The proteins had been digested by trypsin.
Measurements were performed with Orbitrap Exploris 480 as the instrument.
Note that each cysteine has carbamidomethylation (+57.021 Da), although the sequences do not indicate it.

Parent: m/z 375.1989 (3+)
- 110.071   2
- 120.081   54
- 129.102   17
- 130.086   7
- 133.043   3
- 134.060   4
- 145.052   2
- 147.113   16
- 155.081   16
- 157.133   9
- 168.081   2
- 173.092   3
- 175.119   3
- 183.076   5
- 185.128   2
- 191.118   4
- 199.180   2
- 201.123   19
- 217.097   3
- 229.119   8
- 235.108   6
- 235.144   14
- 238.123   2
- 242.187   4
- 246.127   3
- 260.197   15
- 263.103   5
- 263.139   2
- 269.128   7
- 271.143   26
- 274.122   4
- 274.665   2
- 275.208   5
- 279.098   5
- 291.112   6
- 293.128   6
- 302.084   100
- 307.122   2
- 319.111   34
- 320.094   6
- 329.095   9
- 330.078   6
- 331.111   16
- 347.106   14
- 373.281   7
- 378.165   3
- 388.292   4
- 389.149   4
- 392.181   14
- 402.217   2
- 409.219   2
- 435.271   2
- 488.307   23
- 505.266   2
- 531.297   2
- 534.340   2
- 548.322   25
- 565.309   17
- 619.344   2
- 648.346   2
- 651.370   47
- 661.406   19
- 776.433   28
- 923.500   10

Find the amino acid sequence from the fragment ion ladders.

Neutral precursor mass: 1122.575 Da, from m/z 375.1989 at charge 3+.

For the y series, read from the C-terminus and start from water plus a proton (19.018):
y1 147.113: +128.095 = K
y2 275.208: +128.095 = K
y3 388.292: +113.084 = L/I
y4 548.322: +160.030 = C(+57.02)
y5 661.406: +113.084 = L/I
y6 776.433: +115.027 = D
y7 923.500: +147.067 = F
Mass difference, last y ion to MH+: 200.08 = maybe A + E; order not shown

That gives <gap 200.08>FDLCLKK; these steps do not settle the rest. Each L may be isoleucine.

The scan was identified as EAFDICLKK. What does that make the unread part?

200.08 = EA (calculated 200.080)
Its calculated mass is 1122.574 Da, and the precursor gives 1122.575.

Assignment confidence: secure, 99%
Peak annotations: 147.113 (y1), 275.208 (y2), 388.292 (y3), 548.322 (y4), 274.665 (y4++), 661.406 (y5), 776.433 (y6), 923.500 (y7), 129.102 (y1-H2O), 130.086 (y1-NH3), 531.297 (y4-NH3), 183.076 (b2-H2O), 173.092 (a2), 389.149 (internal DIC), 402.217 (internal CLK), 120.081 (immonium F), 133.043 (immonium C(cam))